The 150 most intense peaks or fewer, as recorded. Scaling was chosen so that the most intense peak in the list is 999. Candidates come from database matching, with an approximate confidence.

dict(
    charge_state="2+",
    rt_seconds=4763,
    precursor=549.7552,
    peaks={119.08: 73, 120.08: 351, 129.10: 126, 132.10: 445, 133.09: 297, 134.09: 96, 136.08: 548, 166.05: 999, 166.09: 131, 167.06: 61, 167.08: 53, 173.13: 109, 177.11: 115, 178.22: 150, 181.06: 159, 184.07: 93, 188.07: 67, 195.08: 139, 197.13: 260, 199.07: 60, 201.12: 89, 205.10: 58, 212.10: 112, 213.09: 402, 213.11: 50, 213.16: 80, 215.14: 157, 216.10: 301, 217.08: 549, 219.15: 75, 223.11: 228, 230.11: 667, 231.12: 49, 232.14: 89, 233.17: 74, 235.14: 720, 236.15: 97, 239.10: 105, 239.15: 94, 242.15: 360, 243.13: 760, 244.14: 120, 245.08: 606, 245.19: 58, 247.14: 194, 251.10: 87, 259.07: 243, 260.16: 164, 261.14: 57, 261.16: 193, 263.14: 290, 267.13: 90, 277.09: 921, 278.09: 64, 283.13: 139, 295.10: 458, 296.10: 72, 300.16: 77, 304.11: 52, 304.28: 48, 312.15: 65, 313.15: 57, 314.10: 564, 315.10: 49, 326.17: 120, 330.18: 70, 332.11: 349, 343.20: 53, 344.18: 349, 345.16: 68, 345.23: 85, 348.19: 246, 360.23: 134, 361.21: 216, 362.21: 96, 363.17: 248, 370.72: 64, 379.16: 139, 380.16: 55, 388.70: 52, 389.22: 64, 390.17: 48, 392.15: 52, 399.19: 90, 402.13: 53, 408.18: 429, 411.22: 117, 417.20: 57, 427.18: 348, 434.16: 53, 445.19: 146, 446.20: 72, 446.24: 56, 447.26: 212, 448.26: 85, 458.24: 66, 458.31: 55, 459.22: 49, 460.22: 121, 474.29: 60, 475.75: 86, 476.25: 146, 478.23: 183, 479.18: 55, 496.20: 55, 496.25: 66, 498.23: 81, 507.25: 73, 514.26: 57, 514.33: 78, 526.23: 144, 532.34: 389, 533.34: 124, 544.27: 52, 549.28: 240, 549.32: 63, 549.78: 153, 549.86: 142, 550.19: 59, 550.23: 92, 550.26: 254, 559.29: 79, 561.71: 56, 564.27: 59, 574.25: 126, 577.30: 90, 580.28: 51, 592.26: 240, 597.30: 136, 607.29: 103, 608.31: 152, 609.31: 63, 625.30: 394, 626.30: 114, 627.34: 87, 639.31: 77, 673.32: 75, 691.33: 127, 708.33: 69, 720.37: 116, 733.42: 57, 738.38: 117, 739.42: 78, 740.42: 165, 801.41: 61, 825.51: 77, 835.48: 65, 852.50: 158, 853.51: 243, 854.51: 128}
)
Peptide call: DESLFVIEM[+15.9949]
Conf.: 99%
Next best: none
Chemical formula: C48H75N9O18S
Share of listed intensity explained: 32%
Bond coverage: 7 of 8
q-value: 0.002
Taxon: Homo sapiens
Neutral mass: 1097.496 Da
Order not shown by the fragments: D1-E2
Peak annotations:
F immonium: 120.08
y1: 166.05
y1 isotope: 167.06
a2: 217.08
b2: 245.08
y2-18: 277.09
y2-18 isotope: 278.09
y2: 295.10
y2 isotope: 296.10
a3: 304.11
b3-18: 314.10
b3-18 isotope: 315.10
int(SLF-18): 330.18
b3: 332.11
y3-64: 344.18
int(SLF): 348.19
int(LFV): 360.23
y3-18: 390.17
y3: 408.18
a4: 417.20
b4-18: 427.18
b4: 445.19
b4 isotope: 446.20
int(SLFV): 447.26
int(SLFV) isotope: 448.26
y4: 507.25
a5: 564.27
b5-18: 574.25
b5: 592.26
b6-18: 673.32
b6: 691.33

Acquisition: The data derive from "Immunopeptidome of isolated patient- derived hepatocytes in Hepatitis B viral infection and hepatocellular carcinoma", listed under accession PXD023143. Sample from Homo sapiens. Sample details: extract: HLA-I bound peptides (immunoprecipitation). No protease was added before measurement. Fragmentation: HCD; instrument: Orbitrap Fusion Lumos.